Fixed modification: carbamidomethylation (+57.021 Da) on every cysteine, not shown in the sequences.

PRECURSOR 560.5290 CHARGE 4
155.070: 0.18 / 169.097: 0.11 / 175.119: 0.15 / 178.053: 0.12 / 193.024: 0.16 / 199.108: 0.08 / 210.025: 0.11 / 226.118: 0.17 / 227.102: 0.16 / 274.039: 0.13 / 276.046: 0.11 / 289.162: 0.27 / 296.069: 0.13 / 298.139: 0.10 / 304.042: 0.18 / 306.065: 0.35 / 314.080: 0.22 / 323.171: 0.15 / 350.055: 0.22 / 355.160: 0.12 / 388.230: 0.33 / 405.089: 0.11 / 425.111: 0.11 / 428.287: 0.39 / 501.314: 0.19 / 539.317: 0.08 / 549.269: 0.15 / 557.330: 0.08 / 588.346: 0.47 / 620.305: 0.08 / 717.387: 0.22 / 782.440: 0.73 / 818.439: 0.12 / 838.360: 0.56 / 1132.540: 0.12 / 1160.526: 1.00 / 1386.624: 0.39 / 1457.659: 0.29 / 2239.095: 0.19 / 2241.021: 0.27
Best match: TCRPEGHPPQPEAPQEPALK
Match probability: 90%
Modified residues: only the fixed ones
Chemical formula: C96H151N29O31S
Share of listed intensity explained: 47%
Measured neutral mass: 2238.087 Da
Order taken from the database: T1-H7, P8-Q10, P11-E12, P14-Q15, P17-K20
Peak annotations:
298.139  internal-PEA
323.171  internal-PPQ
355.160  internal-QPE
428.287  y4
539.317  y5-H2O
549.269  internal-PPQPE
557.330  y5
620.305  internal-PPQPEA
782.440  y7
838.360  b7
1160.526  b10
1386.624  b12
1457.659  b13
2239.095  precursor

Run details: This sample is of Homo sapiens origin. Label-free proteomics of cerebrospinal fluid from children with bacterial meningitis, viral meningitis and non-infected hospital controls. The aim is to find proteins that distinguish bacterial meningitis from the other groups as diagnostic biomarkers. CSF 50 ul, RapigestSF denaturation, DTT reduction, IAM alkylation, overnight trypsin digestion, desalting; nanoLC (EASY-nLC 1000) Q Exactive Plus, 120 min gradient, DDA HCD. Conditions of this sample: material: cerebrospinal fluid. The protease here was trypsin. Multiply charged fragments may be listed at their singly charged m/z, since the data were charge-deconvoluted.